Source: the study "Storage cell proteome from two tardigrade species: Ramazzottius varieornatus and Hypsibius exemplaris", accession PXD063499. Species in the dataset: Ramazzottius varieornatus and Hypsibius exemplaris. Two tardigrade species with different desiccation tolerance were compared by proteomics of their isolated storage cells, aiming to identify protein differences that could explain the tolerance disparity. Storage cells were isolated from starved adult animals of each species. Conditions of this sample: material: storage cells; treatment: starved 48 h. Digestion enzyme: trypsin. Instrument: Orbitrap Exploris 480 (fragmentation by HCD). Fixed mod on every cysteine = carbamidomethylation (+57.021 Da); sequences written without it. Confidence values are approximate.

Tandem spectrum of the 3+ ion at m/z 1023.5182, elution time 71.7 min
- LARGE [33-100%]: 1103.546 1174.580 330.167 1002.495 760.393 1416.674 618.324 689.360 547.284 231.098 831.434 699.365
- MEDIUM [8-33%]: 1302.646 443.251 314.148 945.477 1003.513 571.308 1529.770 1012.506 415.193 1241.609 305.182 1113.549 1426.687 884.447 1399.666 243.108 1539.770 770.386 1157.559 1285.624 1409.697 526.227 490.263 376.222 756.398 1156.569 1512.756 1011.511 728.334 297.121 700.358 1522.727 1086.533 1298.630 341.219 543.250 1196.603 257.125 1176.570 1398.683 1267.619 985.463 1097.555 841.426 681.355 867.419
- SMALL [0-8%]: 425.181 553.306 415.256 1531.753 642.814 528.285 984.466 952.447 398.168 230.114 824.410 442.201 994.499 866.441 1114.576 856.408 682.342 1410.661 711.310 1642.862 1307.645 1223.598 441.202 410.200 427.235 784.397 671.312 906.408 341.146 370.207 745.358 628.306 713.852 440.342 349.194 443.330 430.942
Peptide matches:
#1 TEVLQQGQQTQGQILNQATGNAAAAGNAGTK [0.99]
Elemental formula: C125H210N42O48
Theoretical neutral mass: 3067.5283 Da
Share of listed intensity explained: 80%
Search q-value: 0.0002
Taxon: Ramazzottius varieornatus
Order not shown by the fragments: T1-E2, G29-K31
Peak annotations:
230.114	int. QT
231.098	b2
243.108	int. NQ
257.125	int. QQ
305.182	y3
314.148	int. QQG
330.167	b3
341.219	int. VLQ
370.207	int. LQQ
376.222	y4
415.193	int. GQQT
415.256	a4
442.201	int. QQGQ
443.251	b4
490.263	y5
547.284	y6
553.306	b5-H2O
571.308	b5
618.324	y7
642.814	y15-H2O^2
681.355	b6-H2O
682.342	b6-NH3
689.360	y8
699.365	b6
756.398	b7
760.393	y9
831.434	y10
866.441	b8-H2O
867.419	b8-NH3
884.447	b8
945.477	y11
985.463	y12-NH3
994.499	b9-H2O
1002.495	y12
1012.506	b9
1086.533	y13-NH3
1103.546	y13
1113.549	b10
1156.569	y14-H2O
1157.559	y14-NH3
1174.580	y14
1176.570	y25-H2O^2
1223.598	b11-H2O
1241.609	b11
1285.624	y15-NH3
1298.630	b12
1302.646	y15
1398.683	y16-H2O
1399.666	y16-NH3
1416.674	y16
1426.687	b13
1512.756	y17-NH3
1522.727	b14-NH3
1529.770	y17
1539.770	b14
1642.862	y18